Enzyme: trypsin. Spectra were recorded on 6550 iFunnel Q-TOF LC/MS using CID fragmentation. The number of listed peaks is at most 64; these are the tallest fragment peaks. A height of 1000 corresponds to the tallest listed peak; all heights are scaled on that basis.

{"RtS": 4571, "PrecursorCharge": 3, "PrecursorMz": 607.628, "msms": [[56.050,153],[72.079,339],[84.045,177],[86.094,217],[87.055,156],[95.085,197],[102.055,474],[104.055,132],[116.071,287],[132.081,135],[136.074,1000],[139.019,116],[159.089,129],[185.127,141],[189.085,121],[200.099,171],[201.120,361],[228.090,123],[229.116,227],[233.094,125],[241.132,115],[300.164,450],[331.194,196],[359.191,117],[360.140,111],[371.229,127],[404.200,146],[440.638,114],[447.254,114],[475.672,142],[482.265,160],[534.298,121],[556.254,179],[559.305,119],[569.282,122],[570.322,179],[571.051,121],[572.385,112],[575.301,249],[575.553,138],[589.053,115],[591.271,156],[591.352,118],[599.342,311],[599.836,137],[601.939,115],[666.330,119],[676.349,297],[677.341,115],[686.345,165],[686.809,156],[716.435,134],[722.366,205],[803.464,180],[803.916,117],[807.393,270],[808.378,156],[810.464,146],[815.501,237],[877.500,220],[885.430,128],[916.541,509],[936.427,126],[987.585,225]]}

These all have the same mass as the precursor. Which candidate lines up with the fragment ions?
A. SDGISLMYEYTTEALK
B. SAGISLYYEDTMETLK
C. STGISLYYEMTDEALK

Candidate C. b and y ions matched in the spectrum: 0 for A, 1 for B and 10 for C.

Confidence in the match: 99%
Peak annotations: 136.074: Y immonium; 102.055: E immonium; 676.349: y6+; 807.393: y7+; 575.301: y5+; 86.094: L/I immonium; 722.366: b7+; 331.194: a4+; 84.045: E-H2O immonium; 808.378: y14-NH3++; 404.200: y7++; 104.055: M immonium; 885.430: b8+; 371.229: internal-GISL; 936.427: y8+; 189.085: b2+; 559.305: b6+; 359.191: b4+; 601.939: p-NH3+++